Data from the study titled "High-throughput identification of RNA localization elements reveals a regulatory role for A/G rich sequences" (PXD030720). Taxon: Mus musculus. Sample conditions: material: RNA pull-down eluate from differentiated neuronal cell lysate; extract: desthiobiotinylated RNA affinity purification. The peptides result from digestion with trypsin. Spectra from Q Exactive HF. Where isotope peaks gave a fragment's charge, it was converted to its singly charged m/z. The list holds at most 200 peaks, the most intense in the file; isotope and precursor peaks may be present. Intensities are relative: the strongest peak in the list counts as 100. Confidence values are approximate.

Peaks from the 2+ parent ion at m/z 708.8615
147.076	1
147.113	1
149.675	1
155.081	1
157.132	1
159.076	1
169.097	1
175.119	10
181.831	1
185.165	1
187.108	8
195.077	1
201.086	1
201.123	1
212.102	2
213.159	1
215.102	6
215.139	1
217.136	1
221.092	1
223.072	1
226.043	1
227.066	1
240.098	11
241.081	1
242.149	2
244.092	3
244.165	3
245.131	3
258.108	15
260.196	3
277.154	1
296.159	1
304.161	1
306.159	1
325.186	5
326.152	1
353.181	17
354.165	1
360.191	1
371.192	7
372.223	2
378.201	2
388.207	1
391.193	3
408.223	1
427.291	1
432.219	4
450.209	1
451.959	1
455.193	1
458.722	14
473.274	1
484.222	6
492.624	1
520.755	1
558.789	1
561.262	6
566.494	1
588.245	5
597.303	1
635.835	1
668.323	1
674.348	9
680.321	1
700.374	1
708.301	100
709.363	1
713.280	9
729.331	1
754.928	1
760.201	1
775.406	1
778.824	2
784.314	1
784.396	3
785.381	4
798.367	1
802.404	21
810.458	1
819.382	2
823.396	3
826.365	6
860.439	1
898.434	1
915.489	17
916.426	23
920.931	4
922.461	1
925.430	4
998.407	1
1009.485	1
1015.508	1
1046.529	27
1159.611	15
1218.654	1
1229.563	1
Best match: EQIMLQIEQER, 99%
Elemental formula: C59H101N17O21S | Theoretical neutral mass: 1415.7079 Da | Mass error: +0.4 ppm | Bond coverage: 9 of 10 | From protein: MAP7 domain-containing protein 2 (Map7d2, A2AG50) | Organism: Mus musculus | Observed mass: 1415.708 Da | Residues whose order the peaks leave open: E1-Q2
What each peak is: 175.12 is y1, 217.14 is int(IM-CO), 240.10 is b2-H2O, 241.08 is b2-NH3, 242.15 is int(QI), 245.13 is int(IM), 258.11 is b2, 304.16 is y2, 353.18 is b3-H2O, 354.17 is b3-NH3, 371.19 is b3, 432.22 is y3, 484.22 is b4-H2O, 561.26 is y4, 597.30 is b5-H2O, 674.35 is y5, 784.40 is y6-H2O, 785.38 is y6-NH3, 802.40 is y6, 915.49 is y7, 1046.53 is y8, 1159.61 is y9